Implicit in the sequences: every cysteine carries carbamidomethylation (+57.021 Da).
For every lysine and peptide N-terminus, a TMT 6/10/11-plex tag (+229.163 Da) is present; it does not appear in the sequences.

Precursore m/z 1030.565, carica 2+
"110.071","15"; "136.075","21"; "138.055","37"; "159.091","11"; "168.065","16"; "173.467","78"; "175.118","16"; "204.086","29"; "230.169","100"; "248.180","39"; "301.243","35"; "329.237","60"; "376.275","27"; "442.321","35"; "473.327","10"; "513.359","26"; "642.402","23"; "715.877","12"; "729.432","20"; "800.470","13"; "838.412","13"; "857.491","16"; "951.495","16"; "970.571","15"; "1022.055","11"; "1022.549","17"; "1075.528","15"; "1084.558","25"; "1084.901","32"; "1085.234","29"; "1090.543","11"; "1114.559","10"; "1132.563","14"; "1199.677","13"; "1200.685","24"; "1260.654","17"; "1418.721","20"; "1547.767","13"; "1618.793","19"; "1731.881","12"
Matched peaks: {"159.091": "immonium W", "175.118": "y1", "230.169": "whole tag", "301.243": "a1", "329.237": "b1", "442.321": "b2", "513.359": "b3", "642.402": "b4", "729.432": "b5", "800.470": "b6", "857.491": "b7", "970.571": "b8", "1022.055": "precursor-NH3^2", "1022.549": "precursor-NH3^2+i", "1090.543": "y9", "1260.654": "y11", "1418.721": "y13", "1547.767": "y14", "1618.793": "y15", "1731.881": "y16"}
Potential peptides: {"VLAESAGINMNTWIVGR": "very likely"}
Formula: C88[13C]4H151N24[15N]O26S
Calculated mass: 2059.1087 Da
Share of listed intensity explained: 51%
Bond coverage: 9 of 16
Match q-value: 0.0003
Protein match: Large ribosomal subunit protein mL46 (CTHT_0026130, G0S6B2)
Protein's organism: Chaetomium thermophilum
Order not shown by the fragments: N9-G16

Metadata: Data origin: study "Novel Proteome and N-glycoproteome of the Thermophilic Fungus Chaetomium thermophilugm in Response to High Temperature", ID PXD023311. Sample: Thermochaetoides thermophila. Recorded for this sample: strain: CGMCC 3.17990; material: mycelium; medium: CCM medium; time: 3 days growth; temperature: 30, 50 and 55 °C mixed in one TMT set; fraction: 7. Cleaved with trypsin. Spectra were acquired by HCD fragmentation; the instrument was Q Exactive Plus.